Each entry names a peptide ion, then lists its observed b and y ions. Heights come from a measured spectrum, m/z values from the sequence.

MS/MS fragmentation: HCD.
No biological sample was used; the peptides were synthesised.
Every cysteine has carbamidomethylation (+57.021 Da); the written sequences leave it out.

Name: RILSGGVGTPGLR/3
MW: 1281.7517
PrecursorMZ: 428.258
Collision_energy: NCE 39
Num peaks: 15
175.119 33 y1
221.642 30 y4^2
270.192 5 b2
272.166 3 y5^2
288.203 5 y2
345.224 28 y3
383.277 4 b3
442.277 75 y4
470.309 6 b4
527.330 14 b5
543.325 5 y5
584.352 100 b6
600.346 33 y6
683.420 6 b7
740.441 14 b8

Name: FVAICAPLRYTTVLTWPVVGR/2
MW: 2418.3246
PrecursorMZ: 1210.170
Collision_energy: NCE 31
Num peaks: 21
175.119 88 y1
232.140 23 y2
247.144 42 b2
318.181 84 b3
331.209 13 y3
431.265 22 b4
527.330 100 y5
662.333 16 b6
713.409 50 y6
814.457 26 y7
872.470 15 b8
879.507 34 y15^2
915.025 31 y16^2
927.541 33 y8
995.535 14 b17^2
1026.609 20 y9
1228.705 14 y11
1391.768 50 y12
1605.882 22 b14
1706.930 23 b15
1893.009 50 b16

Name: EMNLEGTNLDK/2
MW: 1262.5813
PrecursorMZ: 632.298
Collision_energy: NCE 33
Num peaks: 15
147.113 11 y1
261.090 22 b2
262.140 30 y2
375.133 26 b3
375.224 14 y3
445.235 1 y8^2
488.217 4 b4
489.267 15 y4
590.314 12 y5
617.260 1 b5
647.336 100 y6
776.378 78 y7
889.463 27 y8
1003.505 33 y9
1134.546 1 y10

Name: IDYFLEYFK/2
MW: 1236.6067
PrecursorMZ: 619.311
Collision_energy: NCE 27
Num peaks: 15
147.113 7 y1
229.118 60 b2
294.181 10 y2
392.182 16 b3
423.723 1 y6^2
457.245 20 y3
505.255 10 y7^2
539.250 5 b4
586.287 21 y4
652.334 1 b5
699.371 58 y5
781.377 1 b6
846.440 58 y6
1009.503 100 y7
1124.530 80 y8

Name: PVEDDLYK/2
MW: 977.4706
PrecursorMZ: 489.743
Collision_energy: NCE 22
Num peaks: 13
147.113 22 y1
197.128 55 b2
310.176 11 y2
326.171 11 b3
423.260 13 y3
441.198 9 b4
538.287 6 y4
556.225 14 b5
653.314 13 y5
669.309 9 b6
782.357 100 y6
832.372 3 b7
881.425 39 y7

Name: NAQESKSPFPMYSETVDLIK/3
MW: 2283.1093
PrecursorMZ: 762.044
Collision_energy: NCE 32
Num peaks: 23
147.113 60 y1
186.087 52 b2
187.144 9 y3^2
260.197 23 y2
373.281 21 y3
421.704 11 b8^2
443.188 30 b4
488.308 13 y4
543.764 21 b10^2
587.376 8 y5
648.331 80 y11^2
658.315 9 b6
688.424 23 y6
745.348 54 b7
817.467 25 y7
904.499 86 y8
921.471 44 y16^2
985.993 11 y17^2
989.469 69 b9
1067.562 100 y9
1198.602 24 y10
1295.655 60 y11
1539.776 19 y13

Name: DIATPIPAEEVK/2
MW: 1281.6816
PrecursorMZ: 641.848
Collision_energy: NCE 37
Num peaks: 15
147.113 7 y1
229.118 52 b2
246.181 6 y2
300.155 22 b3
336.682 4 y6^2
375.224 4 y3
401.203 5 b4
498.256 7 b5
504.266 7 y4
575.304 2 y5
672.356 100 y6
785.440 5 y7
882.493 31 y8
983.541 7 y9
1054.578 8 y10

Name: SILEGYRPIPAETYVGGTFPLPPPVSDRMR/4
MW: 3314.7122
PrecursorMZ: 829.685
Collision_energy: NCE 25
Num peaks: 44
175.119 4 y1
201.123 14 b2
314.207 5 b3
422.233 2 y11^3
443.250 2 b4
462.261 4 y3
527.777 21 y9^2
563.816 2 b10^2
584.319 5 y10^2
632.845 41 y11^2
663.335 2 b6
663.856 6 b12^2
706.379 18 y12^2
714.380 16 b13^2
756.903 11 y13^2
763.056 3 y21^3
763.388 5 y6
785.414 25 y14^2
795.912 5 b14^2
813.925 100 y15^2
819.436 6 b7
860.441 2 y7
863.459 42 y16^2
885.135 3 y24^3
939.490 5 y25^3
944.991 8 y17^2
957.493 3 y8
958.497 8 y26^3
995.514 8 y18^2
1026.526 3 b19^2
1029.573 26 b9
1039.206 8 y28^3
1054.546 5 y9
1095.554 4 y20^2
1131.594 5 b21^2
1144.081 3 y21^2
1197.663 2 b11
1264.683 3 y11
1326.705 6 b12
1326.707 6 b25^2
1411.751 2 y12
1427.737 6 b27^2
1427.753 6 b13
1590.816 5 b14

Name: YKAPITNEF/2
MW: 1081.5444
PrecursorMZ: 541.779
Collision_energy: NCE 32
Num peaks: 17
166.086 100 y1
292.166 50 b2
295.129 11 y2
337.697 2 b6^2
363.203 35 b3
394.719 4 b7^2
459.240 5 b8^2
460.255 5 b4
510.219 5 y4
573.340 23 b5
623.304 1 y5
674.387 14 b6
720.356 13 y6
788.430 21 b7
791.393 15 y7
917.473 20 b8
919.488 7 y8